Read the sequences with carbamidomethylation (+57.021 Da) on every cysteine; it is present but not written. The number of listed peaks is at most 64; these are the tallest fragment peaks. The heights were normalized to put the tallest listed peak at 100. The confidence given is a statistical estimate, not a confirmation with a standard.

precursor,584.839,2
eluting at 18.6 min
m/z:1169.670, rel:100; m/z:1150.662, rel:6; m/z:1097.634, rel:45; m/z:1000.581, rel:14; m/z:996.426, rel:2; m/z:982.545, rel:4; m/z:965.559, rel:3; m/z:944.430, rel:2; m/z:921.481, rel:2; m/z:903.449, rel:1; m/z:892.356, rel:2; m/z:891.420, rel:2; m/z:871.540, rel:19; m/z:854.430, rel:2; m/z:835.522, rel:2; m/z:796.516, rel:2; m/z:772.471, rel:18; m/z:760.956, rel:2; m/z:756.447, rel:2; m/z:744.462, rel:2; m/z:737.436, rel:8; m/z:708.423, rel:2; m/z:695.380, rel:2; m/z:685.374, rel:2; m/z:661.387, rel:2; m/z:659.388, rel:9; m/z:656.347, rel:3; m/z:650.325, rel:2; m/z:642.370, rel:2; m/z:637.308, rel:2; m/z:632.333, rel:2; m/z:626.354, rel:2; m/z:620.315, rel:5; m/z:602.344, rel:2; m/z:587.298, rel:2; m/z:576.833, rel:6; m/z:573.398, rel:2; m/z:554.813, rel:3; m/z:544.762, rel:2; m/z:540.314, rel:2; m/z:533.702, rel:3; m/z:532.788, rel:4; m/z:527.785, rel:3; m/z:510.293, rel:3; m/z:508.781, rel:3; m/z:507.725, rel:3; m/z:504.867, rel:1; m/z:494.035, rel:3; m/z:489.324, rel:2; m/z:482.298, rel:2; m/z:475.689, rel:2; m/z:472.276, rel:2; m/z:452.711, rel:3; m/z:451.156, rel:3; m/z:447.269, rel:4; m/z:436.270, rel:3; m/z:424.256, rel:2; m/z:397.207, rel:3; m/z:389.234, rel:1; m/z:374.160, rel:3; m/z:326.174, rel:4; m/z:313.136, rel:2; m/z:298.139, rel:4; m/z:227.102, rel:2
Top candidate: APEVILRNEK
Estimated probability: 0.99
Calculated mass: 1167.6612 Da
Matched intensity: 37%
Bonds covered: 6 of 9
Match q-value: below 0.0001
From protein: DNA-directed RNA polymerase subunit beta' (rpoC, A5FIJ4)
Residues: 308-317
Observed mass: 1167.663 Da
Order not fixed by the main ion series: L6-N8, E9-K10
Peak labels:
ion	m/z
y5+	659.39
y6+ +I	772.47
y7+ +V	871.54
y7++	436.27
y8+ +E	1000.58
y9+ +P	1097.63
b3+ +APE	298.14
b4+ +V	397.21
b5+ +I	510.29
b8++ +LRN	447.27
y9-H2O++	540.31
a5+	482.30
int PEV	326.17

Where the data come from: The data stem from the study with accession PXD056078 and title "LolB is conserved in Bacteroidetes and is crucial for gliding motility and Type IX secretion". Species sampled: Flavobacterium johnsoniae. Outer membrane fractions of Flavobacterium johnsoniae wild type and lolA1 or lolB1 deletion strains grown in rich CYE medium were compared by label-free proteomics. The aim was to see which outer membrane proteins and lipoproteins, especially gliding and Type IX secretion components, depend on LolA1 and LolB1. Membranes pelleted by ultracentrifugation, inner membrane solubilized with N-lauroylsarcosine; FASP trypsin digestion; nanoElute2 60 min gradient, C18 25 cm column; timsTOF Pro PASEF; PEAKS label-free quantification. Digestion was done with trypsin. The experiment used timsTOF Pro as its mass spectrometer.